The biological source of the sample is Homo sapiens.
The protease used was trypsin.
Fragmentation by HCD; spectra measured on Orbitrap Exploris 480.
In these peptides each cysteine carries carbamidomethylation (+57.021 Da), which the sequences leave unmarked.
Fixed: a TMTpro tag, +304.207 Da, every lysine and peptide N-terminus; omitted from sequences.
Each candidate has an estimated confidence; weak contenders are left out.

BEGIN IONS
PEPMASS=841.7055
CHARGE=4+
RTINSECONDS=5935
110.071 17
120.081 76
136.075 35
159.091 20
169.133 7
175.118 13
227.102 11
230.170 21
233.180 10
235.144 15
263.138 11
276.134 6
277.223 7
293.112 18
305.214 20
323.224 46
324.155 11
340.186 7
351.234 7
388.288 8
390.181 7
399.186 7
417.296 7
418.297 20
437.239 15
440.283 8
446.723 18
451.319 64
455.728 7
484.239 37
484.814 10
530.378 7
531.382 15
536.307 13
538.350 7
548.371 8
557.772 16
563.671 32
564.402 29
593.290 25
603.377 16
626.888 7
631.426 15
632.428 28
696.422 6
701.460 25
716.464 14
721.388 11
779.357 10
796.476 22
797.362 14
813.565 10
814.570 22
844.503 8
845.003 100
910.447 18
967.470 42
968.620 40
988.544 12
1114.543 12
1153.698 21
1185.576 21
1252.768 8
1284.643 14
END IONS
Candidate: DM[Oxidation]ETIGFAVYEVPPELVGQPAVHLK
Confidence: almost certain, 99%
Monoisotopic mass: 3362.8081 Da | Error: -4.5 ppm | Explained intensity: 62% | Bond coverage: 14 of 24 | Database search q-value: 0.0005 | Protein's organism: Homo sapiens | Neutral mass: 3362.793 Da
Peak identities: 845.003: y13^2, 120.081: imm(F), 451.319: y1, 967.470: b6, 968.620: y6, 136.075: imm(Y), 563.671: y13^3, 564.402: y2, 701.460: y3, 796.476: y12^2, 1185.576: b8, 1153.698: y8, 305.214: intact tag, 293.112: YE internal, 910.447: b5, 110.071: imm(H), 235.144: VY-CO internal, 437.239: PPEL internal, 797.362: b4, 1284.643: b9, 536.307: PPELV internal, 1114.543: b7, 263.138: VY internal, 324.155: PPE internal, 227.102: PE internal, 484.814: y6^2, 779.357: b4-H2O, 1252.768: y9, 626.888: y9^2, 351.234: y3^2, 340.186: PEL internal, 276.134: GFA internal